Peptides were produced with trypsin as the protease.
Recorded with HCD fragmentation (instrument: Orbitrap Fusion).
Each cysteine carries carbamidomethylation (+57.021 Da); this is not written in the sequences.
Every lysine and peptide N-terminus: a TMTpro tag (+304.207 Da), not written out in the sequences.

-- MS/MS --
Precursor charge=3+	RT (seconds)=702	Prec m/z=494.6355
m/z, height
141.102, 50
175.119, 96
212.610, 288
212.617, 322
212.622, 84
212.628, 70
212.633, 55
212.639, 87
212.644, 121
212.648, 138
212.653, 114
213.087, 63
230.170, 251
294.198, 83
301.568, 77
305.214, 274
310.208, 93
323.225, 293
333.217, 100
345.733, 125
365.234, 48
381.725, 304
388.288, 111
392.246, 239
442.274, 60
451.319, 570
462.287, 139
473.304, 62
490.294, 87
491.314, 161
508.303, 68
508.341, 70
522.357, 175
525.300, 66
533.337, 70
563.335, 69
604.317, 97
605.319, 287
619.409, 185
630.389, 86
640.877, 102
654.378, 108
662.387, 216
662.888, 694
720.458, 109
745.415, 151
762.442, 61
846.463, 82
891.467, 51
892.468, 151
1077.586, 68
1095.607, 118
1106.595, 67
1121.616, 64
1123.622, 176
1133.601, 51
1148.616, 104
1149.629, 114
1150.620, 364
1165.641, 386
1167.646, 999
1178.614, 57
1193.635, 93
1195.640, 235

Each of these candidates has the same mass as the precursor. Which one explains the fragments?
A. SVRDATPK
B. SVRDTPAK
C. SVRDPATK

B fits best. b and y ions matched in the spectrum: 6 for A, 9 for B and 6 for C.

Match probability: 0.99
Interpreted peaks: 451.319: y1 | 381.725: b4(2+) | 305.214: tag ion | 392.246: b1 | 619.409: y3 | 522.357: y2 | 491.314: b2 | 745.415: b4-NH3 | 720.458: y4 | 310.208: y3(2+) | 630.389: b3-NH3 | 846.463: b5-NH3 | 473.304: b2-H2O | 762.442: b4